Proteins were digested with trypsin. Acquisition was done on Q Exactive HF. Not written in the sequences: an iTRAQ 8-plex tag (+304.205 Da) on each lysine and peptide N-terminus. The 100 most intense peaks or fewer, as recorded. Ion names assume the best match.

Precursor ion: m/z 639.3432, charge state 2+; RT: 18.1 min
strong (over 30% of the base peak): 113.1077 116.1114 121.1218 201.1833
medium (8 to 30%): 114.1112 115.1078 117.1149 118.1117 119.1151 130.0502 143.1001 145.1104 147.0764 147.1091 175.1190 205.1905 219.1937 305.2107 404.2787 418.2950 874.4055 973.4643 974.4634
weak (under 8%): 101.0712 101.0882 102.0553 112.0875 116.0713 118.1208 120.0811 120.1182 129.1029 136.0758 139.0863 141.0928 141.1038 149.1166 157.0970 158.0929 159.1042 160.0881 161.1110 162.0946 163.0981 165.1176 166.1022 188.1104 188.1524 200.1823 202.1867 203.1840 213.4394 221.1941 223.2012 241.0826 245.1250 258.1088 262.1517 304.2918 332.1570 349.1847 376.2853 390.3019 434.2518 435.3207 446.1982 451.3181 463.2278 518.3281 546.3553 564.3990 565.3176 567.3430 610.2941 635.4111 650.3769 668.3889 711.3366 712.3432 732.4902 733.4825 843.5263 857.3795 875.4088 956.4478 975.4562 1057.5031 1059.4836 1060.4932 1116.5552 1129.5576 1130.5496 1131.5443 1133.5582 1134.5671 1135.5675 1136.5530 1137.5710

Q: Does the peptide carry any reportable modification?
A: No modification to report.

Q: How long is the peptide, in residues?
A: 8 residues in total.

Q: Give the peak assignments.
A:
m/z 175.12: y1
m/z 262.15: y2
m/z 349.18: y3
m/z 463.23: y4
m/z 610.29: y5
m/z 711.34: y6
m/z 874.41: y7
m/z 404.28: b1
m/z 567.34: b2
m/z 668.39: b3
m/z 158.09: y1-NH3
m/z 245.13: y2-NH3
m/z 332.16: y3-NH3
m/z 446.20: y4-NH3
m/z 857.38: y7-NH3
m/z 650.38: b3-H2O
m/z 376.29: a1
m/z 112.09: R-NH3 immonium
m/z 136.08: Y immonium
m/z 305.21: intact tag
m/z 113.11: reporter ion
m/z 114.11: reporter ion
m/z 115.11: reporter ion
m/z 116.11: reporter ion
m/z 117.11: reporter ion
m/z 118.11: reporter ion
m/z 118.12: reporter ion
m/z 119.12: reporter ion
m/z 120.12: reporter ion
m/z 121.12: reporter ion
m/z 712.34: y6 isotope
m/z 875.41: y7 isotope

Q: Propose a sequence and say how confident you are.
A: VYTFNSSR, probability 99%

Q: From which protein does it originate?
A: Calcium-transporting ATPase (A0A3Q1GYX2), residues 573 to 580; it is shared, with other genes numbering 3.

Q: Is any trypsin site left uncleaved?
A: None present.

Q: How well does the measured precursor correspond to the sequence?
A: The calculated value is m/z 639.3432, and the resulting error is 0.0 ppm.